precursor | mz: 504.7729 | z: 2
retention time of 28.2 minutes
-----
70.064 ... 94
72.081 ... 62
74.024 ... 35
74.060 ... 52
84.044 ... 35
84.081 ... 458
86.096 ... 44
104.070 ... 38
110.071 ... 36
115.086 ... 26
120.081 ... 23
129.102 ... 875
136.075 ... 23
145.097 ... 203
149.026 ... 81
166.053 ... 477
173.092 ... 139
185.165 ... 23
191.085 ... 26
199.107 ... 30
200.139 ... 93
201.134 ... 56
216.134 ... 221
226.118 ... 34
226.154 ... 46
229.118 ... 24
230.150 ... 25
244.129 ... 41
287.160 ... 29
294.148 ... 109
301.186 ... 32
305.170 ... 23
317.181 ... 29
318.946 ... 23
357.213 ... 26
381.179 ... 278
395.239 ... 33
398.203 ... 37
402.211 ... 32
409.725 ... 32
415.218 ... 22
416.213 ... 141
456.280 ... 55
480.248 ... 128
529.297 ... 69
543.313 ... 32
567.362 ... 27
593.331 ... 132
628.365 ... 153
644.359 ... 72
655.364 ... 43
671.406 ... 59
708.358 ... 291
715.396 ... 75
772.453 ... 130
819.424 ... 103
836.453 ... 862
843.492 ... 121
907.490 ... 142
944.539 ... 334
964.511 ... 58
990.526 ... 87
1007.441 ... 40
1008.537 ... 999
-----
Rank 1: TAKDLVSKM[+15.9949] (prob. 0.99)
Modified residues: oxidation on M9
Chemical formula: C42H77N11O15S
Monoisotopic mass: 1007.5321 Da
Precursor mass error: -0.9 ppm
Cleavages seen: 8 of 8
Observed mass: 1007.531 Da
Order taken from the database: none
Ions assigned: 72.081: immonium V; 74.060: a1; 84.081: immonium K-NH3; 86.096: immonium L/I; 145.097: a2; 166.053: y1; 173.092: b2; 200.139: int AK; 216.134: int SK; 229.118: int DL; 230.150: y2-CH4SO; 244.129: int KD; 294.148: y2; 301.186: b3; 317.181: y3-CH4SO; 357.213: int KDL; 381.179: y3; 398.203: b4-H2O; 409.725: y7-H2O^2; 415.218: int DLVS; 416.213: b4; 456.280: int KDLV; 480.248: y4; 529.297: b5; 593.331: y5; 628.365: b6; 644.359: y6-CH4SO; 708.358: y6; 715.396: b7; 772.453: y7-CH4SO; 819.424: y7-NH3; 836.453: y7; 843.492: b8; 907.490: y8; 1008.537: parent

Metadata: The study covers Homo sapiens and Human immunodeficiency virus 1. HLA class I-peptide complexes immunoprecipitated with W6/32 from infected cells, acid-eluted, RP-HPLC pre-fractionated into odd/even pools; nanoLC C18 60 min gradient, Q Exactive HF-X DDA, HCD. Experimental condition: strain: CD4.221-C*12:02; material: B lymphoblastoid cells; treatment: HIV-1 NL4-3 infection; genotype: virus wild type; time: 3 days post infection; extract: HLA class I peptides (W6/32 immunoprecipitation); fraction: odd fraction pool. These are peptides measured without any protease digest.